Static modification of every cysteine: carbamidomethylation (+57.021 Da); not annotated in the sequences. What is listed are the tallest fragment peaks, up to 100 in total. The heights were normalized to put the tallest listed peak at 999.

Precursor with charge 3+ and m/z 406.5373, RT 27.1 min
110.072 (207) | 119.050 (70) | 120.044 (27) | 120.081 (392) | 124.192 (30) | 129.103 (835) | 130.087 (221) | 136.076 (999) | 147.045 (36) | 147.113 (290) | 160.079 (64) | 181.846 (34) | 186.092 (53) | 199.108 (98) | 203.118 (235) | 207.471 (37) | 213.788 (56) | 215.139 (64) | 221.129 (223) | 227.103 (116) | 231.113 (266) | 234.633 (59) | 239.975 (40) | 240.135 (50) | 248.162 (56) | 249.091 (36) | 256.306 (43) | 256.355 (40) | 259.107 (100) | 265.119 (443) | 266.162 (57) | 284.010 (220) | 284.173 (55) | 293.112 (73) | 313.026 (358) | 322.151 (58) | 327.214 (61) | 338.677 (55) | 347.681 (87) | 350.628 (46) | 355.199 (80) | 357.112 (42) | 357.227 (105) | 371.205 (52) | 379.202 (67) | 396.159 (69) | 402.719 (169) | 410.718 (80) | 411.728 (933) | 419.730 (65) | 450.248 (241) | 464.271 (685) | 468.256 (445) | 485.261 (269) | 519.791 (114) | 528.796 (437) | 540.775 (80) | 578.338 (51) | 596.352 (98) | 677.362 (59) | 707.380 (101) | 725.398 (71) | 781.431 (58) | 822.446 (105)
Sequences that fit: {"M[Oxidation]TFPEKPSHK": 0.99}
Modifications: oxidation on M1 | Formula: C54H84N14O16S | Precursor mass error: -0.8 ppm | Share of listed intensity explained: 45% | Measured neutral mass: 1216.590 Da | Order not fixed by the main ion series: M1-T2
Fragment annotation: 147.113: y1; 284.173: y2; 371.205: y3; 468.256: y4; 234.633: y4^2; 596.352: y5; 725.398: y6; 822.446: y7; 411.728: y7^2; 485.261: y8^2; 249.091: b2; 396.159: b3; 129.103: y1-H2O; 130.087: y1-NH3; 266.162: y2-H2O; 450.248: y4-H2O; 578.338: y5-H2O; 707.380: y6-H2O; 402.719: y7-H2O^2; 322.151: int(PSH); 355.199: int(PEK); 110.072: imm(H); 120.081: imm(F)

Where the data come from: The sample analysed here came from Homo sapiens. Protein cleavage by trypsin. Precursor fragmentation: HCD.